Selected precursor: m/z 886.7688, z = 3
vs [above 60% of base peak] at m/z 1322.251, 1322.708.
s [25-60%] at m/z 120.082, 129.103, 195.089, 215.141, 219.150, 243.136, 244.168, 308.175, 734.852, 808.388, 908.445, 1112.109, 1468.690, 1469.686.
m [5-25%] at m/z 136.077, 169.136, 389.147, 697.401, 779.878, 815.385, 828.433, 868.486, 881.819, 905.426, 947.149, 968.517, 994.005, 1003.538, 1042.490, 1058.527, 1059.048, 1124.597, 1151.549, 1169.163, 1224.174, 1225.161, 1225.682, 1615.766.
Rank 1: IEETAEGLTVFPSELHGQELDMGR - 90%
PTMs: none; Elemental formula: C114H180N30O41S; Calculated monoisotopic mass: 2657.2643 Da; Precursor error: +7.6 ppm; Explained intensity: 35%; Cleavages seen: 6 of 23; Protein: 3-phosphoshikimate 1-carboxyvinyltransferase (aroA, A0A4P6HQC4); Position in protein: 299-322; Precursor neutral mass: 2657.285 Da
Identified fragments:
120.082	imm(F)
215.141	a2
243.136	b2
308.175	internal LHG
734.852	y13 2+
808.388	y14 2+
905.426	y8
908.445	y16 2+
1042.490	y9
1468.690	y13
1469.686	y13 isotope
1615.766	y14

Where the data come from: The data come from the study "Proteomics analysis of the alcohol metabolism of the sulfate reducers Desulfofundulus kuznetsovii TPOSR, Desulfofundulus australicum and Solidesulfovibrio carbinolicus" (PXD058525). Sample details: material: cells; genotype: wild type; treatment: electron donor: ethanol; dose: 20 mM; medium: sulfate basal medium with cobalt and vitamin B12; time: mid-exponential phase. Digested with trypsin. The spectra come from Orbitrap Exploris 480, and fragmentation was by HCD.